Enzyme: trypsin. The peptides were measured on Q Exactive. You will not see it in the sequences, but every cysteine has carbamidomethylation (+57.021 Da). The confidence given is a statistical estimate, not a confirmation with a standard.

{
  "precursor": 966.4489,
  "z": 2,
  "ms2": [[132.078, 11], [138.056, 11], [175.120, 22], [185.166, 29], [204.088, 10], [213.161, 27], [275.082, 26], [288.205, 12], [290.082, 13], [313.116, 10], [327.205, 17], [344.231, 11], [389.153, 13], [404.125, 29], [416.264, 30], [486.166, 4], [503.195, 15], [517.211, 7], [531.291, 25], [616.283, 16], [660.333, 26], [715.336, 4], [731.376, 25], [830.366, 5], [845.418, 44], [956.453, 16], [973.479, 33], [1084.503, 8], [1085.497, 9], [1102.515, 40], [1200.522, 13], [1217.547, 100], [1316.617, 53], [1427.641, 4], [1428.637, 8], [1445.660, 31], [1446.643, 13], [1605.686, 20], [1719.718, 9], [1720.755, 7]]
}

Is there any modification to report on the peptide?
The answer is no.

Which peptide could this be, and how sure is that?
{"VLNCEVDEQNAEDQLR": "99%"}

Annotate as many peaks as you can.
y1 175.120, y2 288.205, y3 416.264, y4 531.291, y5 660.333, y6 731.376, y7 845.418, y8 973.479, y9 1102.515, y10 1217.547, y11 1316.617, y12 1445.660, y13 1605.686, y14 1719.718, b2 213.161, b3 327.205, b5 616.283, b7 830.366, y8-NH3 956.453, y9-H2O 1084.503, y9-NH3 1085.497, y10-NH3 1200.522, y12-H2O 1427.641, y12-NH3 1428.637, a2 185.166, internal NC 275.082, internal CE 290.082, internal CEV 389.153, internal NCE 404.125, internal NCEV 503.195, internal LNCE 517.211

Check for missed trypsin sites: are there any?
No site was missed.